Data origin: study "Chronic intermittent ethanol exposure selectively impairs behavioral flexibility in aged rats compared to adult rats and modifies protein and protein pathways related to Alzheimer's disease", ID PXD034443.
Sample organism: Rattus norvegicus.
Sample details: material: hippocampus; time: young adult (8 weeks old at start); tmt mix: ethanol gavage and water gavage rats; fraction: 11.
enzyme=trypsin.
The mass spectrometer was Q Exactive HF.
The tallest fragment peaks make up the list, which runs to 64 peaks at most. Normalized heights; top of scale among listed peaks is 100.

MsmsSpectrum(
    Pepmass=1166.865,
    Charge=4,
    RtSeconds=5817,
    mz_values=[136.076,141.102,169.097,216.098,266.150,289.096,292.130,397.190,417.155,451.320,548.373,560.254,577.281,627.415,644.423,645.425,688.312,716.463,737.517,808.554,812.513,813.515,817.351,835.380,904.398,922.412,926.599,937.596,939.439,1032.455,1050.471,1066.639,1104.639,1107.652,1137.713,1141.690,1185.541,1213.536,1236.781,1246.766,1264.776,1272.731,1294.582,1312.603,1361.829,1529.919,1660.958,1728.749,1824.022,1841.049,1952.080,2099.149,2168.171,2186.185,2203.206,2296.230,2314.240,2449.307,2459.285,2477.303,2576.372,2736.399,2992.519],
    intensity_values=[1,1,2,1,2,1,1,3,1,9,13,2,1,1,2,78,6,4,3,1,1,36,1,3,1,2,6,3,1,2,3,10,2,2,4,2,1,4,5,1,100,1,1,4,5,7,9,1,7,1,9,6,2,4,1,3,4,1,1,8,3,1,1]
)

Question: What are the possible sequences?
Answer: [+304.2071]-K[+304.2071]AEEVVPPAMYQFSQYVC[+57.0215]QQTGLEMSQLPAPPK[+304.2071] - 0.99

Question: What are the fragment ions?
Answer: 136.076 imm Y | 141.102 int(PA-CO) | 169.097 int(PA) | 216.098 int(SQ) | 266.150 int(PPA) | 289.096 int(C[+57.0215]Q) | 292.130 int(YQ) | 397.190 int(PPAM) | 417.155 int(C[+57.0215]QQ) | 451.320 y1+ | 548.373 y2+ | 560.254 int(PPAMY) | 627.415 y3-H2O+ | 645.425 y3+ | 688.312 int(PPAMYQ) | 716.463 y4+ | 737.517 b1+ | 808.554 b2+ | 813.515 y5+ | 926.599 y6+ | 937.596 b3+ | 1066.639 b4+ | 1141.690 y8+ | 1236.781 a6+ | 1246.766 b6-H2O+ | 1264.776 b6+ | 1272.731 y9+ | 1361.829 b7+ | 1529.919 b9+ | 1660.958 b10+ | 1824.022 b11+ | 1952.080 b12+ | 2099.149 b13+ | 2168.171 b14-H2O+ | 2186.185 b14+ | 2296.230 b15-H2O+ | 2314.240 b15+ | 2449.307 a16+ | 2459.285 b16-H2O+ | 2477.303 b16+ | 2576.372 b17+ | 2736.399 b18+ | 2992.519 b20+